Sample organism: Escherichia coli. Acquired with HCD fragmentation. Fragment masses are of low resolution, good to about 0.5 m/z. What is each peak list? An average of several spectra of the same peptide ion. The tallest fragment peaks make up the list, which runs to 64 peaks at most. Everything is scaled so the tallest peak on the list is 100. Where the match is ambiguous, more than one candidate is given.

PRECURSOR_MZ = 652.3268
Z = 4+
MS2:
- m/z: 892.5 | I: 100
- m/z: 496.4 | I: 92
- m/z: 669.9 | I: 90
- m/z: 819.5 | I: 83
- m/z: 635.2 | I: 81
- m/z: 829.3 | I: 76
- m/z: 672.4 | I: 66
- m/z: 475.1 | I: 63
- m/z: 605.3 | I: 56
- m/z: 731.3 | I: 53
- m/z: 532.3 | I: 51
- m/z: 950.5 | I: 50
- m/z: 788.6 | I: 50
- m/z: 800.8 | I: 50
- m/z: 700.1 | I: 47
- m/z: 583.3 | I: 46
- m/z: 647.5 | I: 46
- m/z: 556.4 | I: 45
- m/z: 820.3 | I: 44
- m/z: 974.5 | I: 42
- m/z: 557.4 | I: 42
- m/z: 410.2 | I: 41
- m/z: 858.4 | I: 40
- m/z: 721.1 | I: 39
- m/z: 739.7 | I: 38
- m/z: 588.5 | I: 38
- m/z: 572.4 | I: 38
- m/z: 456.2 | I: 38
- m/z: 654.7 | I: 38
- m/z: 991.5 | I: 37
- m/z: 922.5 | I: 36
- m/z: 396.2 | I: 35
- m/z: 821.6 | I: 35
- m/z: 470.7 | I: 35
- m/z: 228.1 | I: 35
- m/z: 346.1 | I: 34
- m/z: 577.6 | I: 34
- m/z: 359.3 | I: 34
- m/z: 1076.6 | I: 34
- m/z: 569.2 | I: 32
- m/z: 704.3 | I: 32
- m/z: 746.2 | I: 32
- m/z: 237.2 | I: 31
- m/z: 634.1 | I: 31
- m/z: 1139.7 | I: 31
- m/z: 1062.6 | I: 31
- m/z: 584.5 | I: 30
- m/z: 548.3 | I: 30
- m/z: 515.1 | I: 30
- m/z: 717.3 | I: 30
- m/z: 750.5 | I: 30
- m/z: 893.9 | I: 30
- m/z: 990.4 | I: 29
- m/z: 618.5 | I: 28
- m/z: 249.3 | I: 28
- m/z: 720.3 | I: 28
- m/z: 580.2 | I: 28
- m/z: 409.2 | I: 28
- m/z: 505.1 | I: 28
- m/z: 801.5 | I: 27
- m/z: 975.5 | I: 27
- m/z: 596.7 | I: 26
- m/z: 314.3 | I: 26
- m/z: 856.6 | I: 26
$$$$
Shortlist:
1) TTRPDTFMGC(+57.02)TYLAVAAGHPLAQK, 0.99
PTMs: carbamidomethylation on C10 | Chemical formula: C114H180N32O34S2 | Theoretical neutral mass: 2605.2781 Da | Matched intensity: 39% | Bonds covered: 16 of 23 | Protein match: Leucine--tRNA ligase (leuS, P07813) | Location: 247-270 | Stretches of unproven order: T1-R3, D5-T6, G18-H19, P20-L21, A22-K24
Ions assigned:
y3	346.1
b3	359.3
b7^2	410.2
b4	456.2
y5	556.4
y12^2	588.5
y17^3	596.7
y13^2	669.9
b6	672.4
y14^2	720.3
y7	750.5
y15^2	800.8
b7-18	801.5
b7	819.5
b7 M+1	820.3
y8	821.6
y16^2	829.3
y9	892.5
b8	950.5
b9-17	990.4
y10	991.5
y11	1062.6